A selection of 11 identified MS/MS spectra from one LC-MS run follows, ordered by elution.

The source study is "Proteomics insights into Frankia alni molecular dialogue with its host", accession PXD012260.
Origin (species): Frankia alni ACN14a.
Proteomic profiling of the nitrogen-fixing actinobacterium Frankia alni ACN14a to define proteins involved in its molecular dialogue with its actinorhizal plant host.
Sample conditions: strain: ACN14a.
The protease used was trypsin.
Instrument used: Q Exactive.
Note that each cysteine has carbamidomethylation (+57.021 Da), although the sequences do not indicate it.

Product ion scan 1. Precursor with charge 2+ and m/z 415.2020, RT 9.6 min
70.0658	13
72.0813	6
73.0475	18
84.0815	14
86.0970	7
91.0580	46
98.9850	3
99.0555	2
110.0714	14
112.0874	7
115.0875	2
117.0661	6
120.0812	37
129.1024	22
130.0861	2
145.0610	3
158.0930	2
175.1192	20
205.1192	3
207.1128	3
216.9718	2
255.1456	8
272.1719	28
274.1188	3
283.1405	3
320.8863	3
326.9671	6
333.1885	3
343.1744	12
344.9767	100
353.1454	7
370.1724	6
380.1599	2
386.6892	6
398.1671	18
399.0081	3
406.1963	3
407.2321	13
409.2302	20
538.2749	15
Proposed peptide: GSFEHPR [99%]
Molecular formula: C36H52N12O11
Share of listed intensity explained: 40%
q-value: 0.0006
Precursor neutral mass: 828.389 Da
Residues the ladder does not order: none
What each peak is: {"70.0658": "imm P", "110.0714": "imm H", "112.0874": "imm R-NH3", "117.0661": "a(2)", "120.0812": "imm F", "145.0610": "b(2)", "158.0930": "y(1)-NH3", "175.1192": "y(1)", "255.1456": "y(2)-NH3", "272.1719": "y(2)", "274.1188": "b(3)-H2O", "343.1744": "y(5)(2+)", "386.6892": "y(6)(2+)", "406.1963": "parent-H2O(2+)", "409.2302": "y(3)", "538.2749": "y(4)"}

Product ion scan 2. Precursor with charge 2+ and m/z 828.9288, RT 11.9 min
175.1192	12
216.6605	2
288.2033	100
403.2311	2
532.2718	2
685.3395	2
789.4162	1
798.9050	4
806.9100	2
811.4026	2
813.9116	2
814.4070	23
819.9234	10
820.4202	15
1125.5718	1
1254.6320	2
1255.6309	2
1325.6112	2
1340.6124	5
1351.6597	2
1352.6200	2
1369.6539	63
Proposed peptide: MLATHTGRKEEDIR [90%]
Molecular formula: C68H117N23O23S
Share of listed intensity explained: 84%
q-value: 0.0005
Precursor neutral mass: 1655.843 Da
Residues the ladder does not order: M1-R8, K9-E10
What each peak is: {"175.1192": "y(1)", "288.2033": "y(2)", "403.2311": "y(3)", "532.2718": "y(4)", "685.3395": "b(12)(2+)", "789.4162": "y(6)", "819.9234": "parent-H2O(2+)", "820.4202": "parent-NH3(2+)", "1125.5718": "b(10)", "1254.6320": "b(11)", "1255.6309": "b(11) M+1", "1351.6597": "b(12)-H2O", "1352.6200": "b(12)-NH3", "1369.6539": "b(12)"}

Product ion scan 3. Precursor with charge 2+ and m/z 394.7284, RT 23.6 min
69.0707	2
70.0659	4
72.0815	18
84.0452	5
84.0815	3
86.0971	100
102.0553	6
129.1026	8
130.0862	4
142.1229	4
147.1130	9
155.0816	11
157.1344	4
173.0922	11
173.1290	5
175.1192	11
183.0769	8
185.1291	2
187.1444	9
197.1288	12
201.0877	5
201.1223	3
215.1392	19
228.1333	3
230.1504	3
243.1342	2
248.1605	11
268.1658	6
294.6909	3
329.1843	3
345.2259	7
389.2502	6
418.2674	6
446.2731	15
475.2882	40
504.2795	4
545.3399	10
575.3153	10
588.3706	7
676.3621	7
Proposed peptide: EAIGGLTK [99%]
Molecular formula: C34H61N9O12
Share of listed intensity explained: 60%
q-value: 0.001
Precursor neutral mass: 787.442 Da
Residues the ladder does not order: E1-A2, G5-L6
What each peak is: {"84.0452": "imm E-H2O", "84.0815": "imm K-NH3", "86.0971": "imm L/I", "102.0553": "a(1)", "129.1026": "y(1)-H2O", "130.0862": "y(1)-NH3", "147.1130": "y(1)", "157.1344": "int(AI-CO)", "173.0922": "a(2)", "183.0769": "b(2)-H2O", "185.1291": "int(AI)", "201.0877": "b(2)", "201.1223": "y(4)-NH3(2+)", "228.1333": "int(IGG)", "230.1504": "y(2)-H2O", "248.1605": "y(2)", "294.6909": "y(6)(2+)", "329.1843": "int(GGLT)", "418.2674": "y(4)", "475.2882": "y(5)", "588.3706": "y(6)"}
Likely also present: ITADLTR (2+), giving y(1) 175.1192, b(2) 215.1392, y(3) 389.2502, y(4) 504.2795, y(5) 575.3153, y(6) 676.3621

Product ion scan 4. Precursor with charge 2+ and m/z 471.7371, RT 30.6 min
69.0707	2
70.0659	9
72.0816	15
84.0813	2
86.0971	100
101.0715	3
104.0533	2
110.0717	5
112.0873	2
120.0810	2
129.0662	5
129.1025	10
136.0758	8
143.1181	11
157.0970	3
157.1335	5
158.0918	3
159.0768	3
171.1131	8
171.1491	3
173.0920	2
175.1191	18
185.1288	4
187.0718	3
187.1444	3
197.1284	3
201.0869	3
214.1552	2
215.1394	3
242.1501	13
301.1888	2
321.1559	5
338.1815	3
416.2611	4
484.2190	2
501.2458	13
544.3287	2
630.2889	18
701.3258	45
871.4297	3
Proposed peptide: AGIAEYYR [99%]
Molecular formula: C43H63N11O13
Share of listed intensity explained: 79%
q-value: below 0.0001
Precursor neutral mass: 941.460 Da
Residues the ladder does not order: none
What each peak is: {"86.0971": "imm L/I", "101.0715": "a(2)", "112.0873": "imm R-NH3", "129.0662": "b(2)", "136.0758": "imm Y", "143.1181": "int(GI-CO)", "157.1335": "int(IA-CO)", "158.0918": "y(1)-NH3", "171.1131": "int(GI)", "173.0920": "int(AE-CO)", "175.1191": "y(1)", "185.1288": "int(IA)", "201.0869": "int(AE)", "214.1552": "a(3)", "242.1501": "b(3)", "321.1559": "y(2)-NH3", "338.1815": "y(2)", "484.2190": "y(3)-NH3", "501.2458": "y(3)", "630.2889": "y(4)", "701.3258": "y(5)", "871.4297": "y(7)"}

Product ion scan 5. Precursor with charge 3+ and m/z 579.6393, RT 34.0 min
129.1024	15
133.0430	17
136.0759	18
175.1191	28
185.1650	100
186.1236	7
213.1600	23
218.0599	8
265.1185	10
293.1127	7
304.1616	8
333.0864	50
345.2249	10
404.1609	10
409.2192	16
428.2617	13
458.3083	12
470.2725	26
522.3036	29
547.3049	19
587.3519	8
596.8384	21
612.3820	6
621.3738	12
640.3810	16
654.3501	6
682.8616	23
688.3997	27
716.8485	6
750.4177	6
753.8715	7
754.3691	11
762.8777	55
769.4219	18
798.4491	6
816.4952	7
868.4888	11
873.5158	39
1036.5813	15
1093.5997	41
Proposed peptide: VICGDVGYGKTEIAVR [99%]
Molecular formula: C75H125N21O24S
Share of listed intensity explained: 72%
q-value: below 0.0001
Precursor neutral mass: 1735.896 Da
Residues the ladder does not order: V1-I2, A14-V15
What each peak is: {"133.0430": "imm C(cam)", "136.0759": "imm Y", "175.1191": "y(1)", "185.1650": "a(2)", "186.1236": "int(GK)", "213.1600": "b(2)", "218.0599": "int(CG)", "333.0864": "int(CGD)", "345.2249": "y(3)", "458.3083": "y(4)", "547.3049": "y(10)(2+)", "587.3519": "y(5)", "596.8384": "y(11)(2+)", "654.3501": "y(12)(2+)", "682.8616": "y(13)(2+)", "688.3997": "y(6)", "753.8715": "y(14)-H2O(2+)", "754.3691": "y(14)-NH3(2+)", "762.8777": "y(14)(2+)", "816.4952": "y(7)", "873.5158": "y(8)", "1036.5813": "y(9)", "1093.5997": "y(10)"}
Likely also present: THGYNQDGDEVISFR (3+), giving y(3) 409.2192, y(4) 522.3036, y(5) 621.3738, y(6) 750.4177

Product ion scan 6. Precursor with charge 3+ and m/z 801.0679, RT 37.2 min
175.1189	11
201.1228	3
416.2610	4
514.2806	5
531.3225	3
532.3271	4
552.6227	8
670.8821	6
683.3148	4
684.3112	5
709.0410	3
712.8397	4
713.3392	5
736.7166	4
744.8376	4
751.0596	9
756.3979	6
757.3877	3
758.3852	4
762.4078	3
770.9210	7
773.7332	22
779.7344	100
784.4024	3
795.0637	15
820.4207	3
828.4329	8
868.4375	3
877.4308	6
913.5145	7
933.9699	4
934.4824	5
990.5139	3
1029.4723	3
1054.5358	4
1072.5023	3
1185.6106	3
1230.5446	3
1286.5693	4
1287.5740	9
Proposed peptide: EM(+15.99)GALLDDAERRDQLGQAGLAR [90%]
Molecular formula: C97H165N33O36S
Share of listed intensity explained: 59%
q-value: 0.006
Precursor neutral mass: 2400.182 Da
Residues the ladder does not order: E1-M2, G3-D7, A9-E10, R11-D13, Q14-A18, G19-A21
What each peak is: {"175.1189": "y(1)", "416.2610": "y(4)", "670.8821": "y(12)(2+)", "709.0410": "y(20)(3+)", "744.8376": "b(13)(2+)", "762.4078": "y(14)-NH3(2+)", "770.9210": "y(14)(2+)", "779.7344": "parent-CH4SO(3+)", "795.0637": "parent-H2O(3+)", "828.4329": "y(15)(2+)", "877.4308": "y(16)-NH3(2+)", "913.5145": "y(9)", "933.9699": "y(17)-NH3(2+)", "990.5139": "y(18)-NH3(2+)", "1054.5358": "y(20)-NH3(2+)"}

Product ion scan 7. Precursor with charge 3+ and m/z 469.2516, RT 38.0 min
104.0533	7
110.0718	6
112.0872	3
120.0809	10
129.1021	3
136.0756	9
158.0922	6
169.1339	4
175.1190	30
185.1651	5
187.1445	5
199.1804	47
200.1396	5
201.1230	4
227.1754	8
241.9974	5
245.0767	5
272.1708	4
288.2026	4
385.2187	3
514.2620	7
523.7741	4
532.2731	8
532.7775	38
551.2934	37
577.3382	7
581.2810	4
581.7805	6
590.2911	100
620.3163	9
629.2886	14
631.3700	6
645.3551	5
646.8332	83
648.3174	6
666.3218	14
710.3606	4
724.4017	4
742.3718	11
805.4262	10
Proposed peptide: ILDEIRDGTFAR [99%]
Molecular formula: C61H100N18O20
Share of listed intensity explained: 74%
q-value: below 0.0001
Precursor neutral mass: 1404.733 Da
Residues the ladder does not order: E4-R6, G8-A11
What each peak is: {"112.0872": "imm R-NH3", "120.0809": "imm F", "158.0922": "y(1)-NH3", "175.1190": "y(1)", "199.1804": "a(2)", "227.1754": "b(2)", "245.0767": "int(DE)", "385.2187": "int(IRD)", "514.2620": "int(DEIR)", "523.7741": "y(9)-H2O(2+)", "532.7775": "y(9)(2+)", "551.2934": "y(5)", "581.2810": "y(10)-H2O(2+)", "581.7805": "y(10)-NH3(2+)", "590.2911": "y(10)(2+)", "646.8332": "y(11)(2+)", "666.3218": "y(6)"}

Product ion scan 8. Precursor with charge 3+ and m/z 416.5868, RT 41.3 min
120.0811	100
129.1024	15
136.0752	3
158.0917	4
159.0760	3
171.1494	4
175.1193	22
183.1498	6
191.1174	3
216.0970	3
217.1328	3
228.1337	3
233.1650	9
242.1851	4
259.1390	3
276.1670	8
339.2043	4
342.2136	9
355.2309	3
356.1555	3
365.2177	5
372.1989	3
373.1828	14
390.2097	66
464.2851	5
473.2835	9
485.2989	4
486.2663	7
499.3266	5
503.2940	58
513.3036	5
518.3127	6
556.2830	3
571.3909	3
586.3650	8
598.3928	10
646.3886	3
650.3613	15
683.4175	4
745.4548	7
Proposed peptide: LKVVSAFLNTR [99%]
Molecular formula: C57H98N16O15
Share of listed intensity explained: 73%
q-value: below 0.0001
Precursor neutral mass: 1246.739 Da
Residues the ladder does not order: L1-K2, V3-A6
What each peak is: {"120.0811": "imm F", "158.0917": "y(1)-NH3", "159.0760": "int(SA)", "175.1193": "y(1)", "216.0970": "int(NT)", "228.1337": "int(LN)", "242.1851": "b(2)", "259.1390": "y(2)-NH3", "276.1670": "y(2)", "372.1989": "y(3)-H2O", "373.1828": "y(3)-NH3", "390.2097": "y(3)", "486.2663": "y(4)-NH3", "503.2940": "y(4)", "598.3928": "b(6)", "650.3613": "y(5)", "745.4548": "b(7)"}

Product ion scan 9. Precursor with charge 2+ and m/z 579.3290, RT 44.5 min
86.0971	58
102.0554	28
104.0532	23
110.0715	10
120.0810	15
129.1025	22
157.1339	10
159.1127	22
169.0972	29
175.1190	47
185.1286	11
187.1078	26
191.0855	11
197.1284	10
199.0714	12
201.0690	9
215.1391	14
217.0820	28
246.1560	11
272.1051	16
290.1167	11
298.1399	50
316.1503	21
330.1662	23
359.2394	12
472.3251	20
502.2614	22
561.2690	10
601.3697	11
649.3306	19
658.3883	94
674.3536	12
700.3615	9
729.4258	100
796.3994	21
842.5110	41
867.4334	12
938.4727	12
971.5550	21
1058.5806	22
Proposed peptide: VSELAGEILAR [99%]
Molecular formula: C50H88N14O17
Share of listed intensity explained: 73%
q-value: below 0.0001
Precursor neutral mass: 1156.643 Da
Residues the ladder does not order: none
What each peak is: {"86.0971": "imm L/I", "102.0554": "imm E", "157.1339": "int(LA-CO)", "159.1127": "a(2)", "169.0972": "b(2)-H2O", "175.1190": "y(1)", "185.1286": "int(LA)", "187.1078": "b(2)", "199.0714": "int(SE-H2O)", "217.0820": "int(SE)", "246.1560": "y(2)", "298.1399": "b(3)-H2O", "316.1503": "b(3)", "330.1662": "int(SEL)", "359.2394": "y(3)", "472.3251": "y(4)", "601.3697": "y(5)", "658.3883": "y(6)", "729.4258": "y(7)", "842.5110": "y(8)", "971.5550": "y(9)", "1058.5806": "y(10)"}

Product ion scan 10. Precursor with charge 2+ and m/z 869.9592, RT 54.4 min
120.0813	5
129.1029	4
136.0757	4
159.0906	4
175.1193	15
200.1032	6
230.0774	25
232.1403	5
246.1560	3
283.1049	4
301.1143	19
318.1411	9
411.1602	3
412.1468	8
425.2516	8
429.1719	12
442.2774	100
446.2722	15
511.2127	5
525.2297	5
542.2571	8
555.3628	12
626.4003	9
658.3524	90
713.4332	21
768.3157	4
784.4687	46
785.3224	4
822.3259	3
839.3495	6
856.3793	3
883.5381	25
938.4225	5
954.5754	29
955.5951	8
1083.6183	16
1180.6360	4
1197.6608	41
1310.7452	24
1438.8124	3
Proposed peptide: DNAQLNEAVASAIPLGR [99%]
Molecular formula: C73H123N23O26
Share of listed intensity explained: 75%
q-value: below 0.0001
Precursor neutral mass: 1737.904 Da
Residues the ladder does not order: D1-N2, P14-L15
What each peak is: {"175.1193": "y(1)", "200.1032": "int(AQ)", "230.0774": "b(2)", "232.1403": "y(2)", "283.1049": "b(3)-H2O", "301.1143": "b(3)", "411.1602": "b(4)-H2O", "412.1468": "b(4)-NH3", "425.2516": "y(4)-NH3", "429.1719": "b(4)", "442.2774": "y(4)", "525.2297": "b(5)-NH3", "542.2571": "b(5)", "555.3628": "y(5)", "626.4003": "y(6)", "713.4332": "y(7)", "768.3157": "b(7)-NH3", "784.4687": "y(8)", "839.3495": "b(8)-NH3", "856.3793": "b(8)", "883.5381": "y(9)", "938.4225": "b(9)-NH3", "954.5754": "y(10)", "1083.6183": "y(11)", "1180.6360": "y(12)-NH3", "1197.6608": "y(12)", "1310.7452": "y(13)", "1438.8124": "y(14)"}

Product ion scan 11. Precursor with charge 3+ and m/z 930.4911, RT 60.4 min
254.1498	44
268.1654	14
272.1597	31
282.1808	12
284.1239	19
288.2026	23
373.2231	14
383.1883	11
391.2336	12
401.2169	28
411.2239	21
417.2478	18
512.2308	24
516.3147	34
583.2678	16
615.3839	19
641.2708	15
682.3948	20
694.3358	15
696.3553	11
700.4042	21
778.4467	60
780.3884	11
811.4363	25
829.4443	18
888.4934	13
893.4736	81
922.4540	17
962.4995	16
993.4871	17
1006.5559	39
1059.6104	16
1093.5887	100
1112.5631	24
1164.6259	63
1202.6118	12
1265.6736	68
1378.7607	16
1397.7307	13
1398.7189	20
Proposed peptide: VATFPAIEPADVEALTASIDYVVERL [99%]
Molecular formula: C127H201N29O41
Share of listed intensity explained: 75%
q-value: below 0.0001
Precursor neutral mass: 2788.451 Da
Residues the ladder does not order: V1-T3, F4-I7, P9-D11, V12-A14, R25-L26
What each peak is: {"254.1498": "b(3)-H2O", "272.1597": "b(3)", "282.1808": "int(PAI)", "284.1239": "int(PAD)", "288.2026": "y(2)", "401.2169": "b(4)-H2O", "411.2239": "int(PAIE)", "417.2478": "y(3)", "516.3147": "y(4)", "615.3839": "y(5)", "682.3948": "b(7)-H2O", "700.4042": "b(7)", "778.4467": "y(6)", "811.4363": "b(8)-H2O", "829.4443": "b(8)", "893.4736": "y(7)", "1006.5559": "y(8)", "1093.5887": "y(9)", "1112.5631": "b(11)", "1164.6259": "y(10)", "1265.6736": "y(11)", "1378.7607": "y(12)"}